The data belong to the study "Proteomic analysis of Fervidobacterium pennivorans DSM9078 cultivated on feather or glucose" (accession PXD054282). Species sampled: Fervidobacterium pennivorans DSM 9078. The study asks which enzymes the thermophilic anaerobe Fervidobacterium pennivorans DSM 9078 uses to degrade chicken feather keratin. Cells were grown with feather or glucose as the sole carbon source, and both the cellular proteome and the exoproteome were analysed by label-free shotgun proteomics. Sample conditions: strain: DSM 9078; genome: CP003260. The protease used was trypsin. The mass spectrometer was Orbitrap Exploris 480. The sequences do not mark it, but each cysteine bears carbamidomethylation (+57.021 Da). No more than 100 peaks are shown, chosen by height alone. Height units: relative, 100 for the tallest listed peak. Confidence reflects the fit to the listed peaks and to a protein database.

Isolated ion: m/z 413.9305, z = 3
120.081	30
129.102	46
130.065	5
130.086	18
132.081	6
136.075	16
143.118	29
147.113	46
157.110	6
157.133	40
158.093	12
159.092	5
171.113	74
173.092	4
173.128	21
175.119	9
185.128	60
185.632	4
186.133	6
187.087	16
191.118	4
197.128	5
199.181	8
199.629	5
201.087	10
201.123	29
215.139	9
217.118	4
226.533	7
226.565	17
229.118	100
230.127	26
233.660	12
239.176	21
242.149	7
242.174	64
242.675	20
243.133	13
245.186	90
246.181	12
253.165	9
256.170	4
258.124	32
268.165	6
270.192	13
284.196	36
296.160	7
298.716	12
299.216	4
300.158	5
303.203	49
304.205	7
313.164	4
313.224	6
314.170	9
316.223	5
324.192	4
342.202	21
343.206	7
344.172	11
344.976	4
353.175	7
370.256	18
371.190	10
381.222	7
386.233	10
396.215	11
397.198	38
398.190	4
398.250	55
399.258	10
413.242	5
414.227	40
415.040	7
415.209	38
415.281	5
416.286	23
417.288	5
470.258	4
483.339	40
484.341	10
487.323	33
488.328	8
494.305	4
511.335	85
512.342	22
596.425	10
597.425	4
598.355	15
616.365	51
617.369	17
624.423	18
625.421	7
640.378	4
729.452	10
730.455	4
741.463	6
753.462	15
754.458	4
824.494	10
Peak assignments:
129.102: y1-H2O
130.086: y1-NH3
147.113: y1
191.118: b3-NH3++
199.629: b3++
242.149: int AIG
246.181: y2
253.165: b2-NH3
256.170: b4++
270.192: b2
296.160: int LEA-H2O
303.203: y3
304.205: y3 M+1
314.170: int LEA
370.256: a3
371.190: int EAIG
381.222: b3-NH3
398.250: b3
416.286: y4
417.288: y4 M+1
483.339: a4
484.341: a4 M+1
487.323: y5
488.328: y5 M+1
494.305: b4-NH3
511.335: b4
512.342: b4 M+1
596.425: a5
597.425: a5 M+1
598.355: y6-H2O
616.365: y6
617.369: y6 M+1
624.423: b5
625.421: b5 M+1
729.452: y7
730.455: y7 M+1
753.462: b6
824.494: b7
Possible sequences: {"IRQILEAIGVK": "50%", "IRQLLEAIGVK": "50%"}
Leucine and isoleucine cannot be told apart here.
Observed mass: 1238.770 Da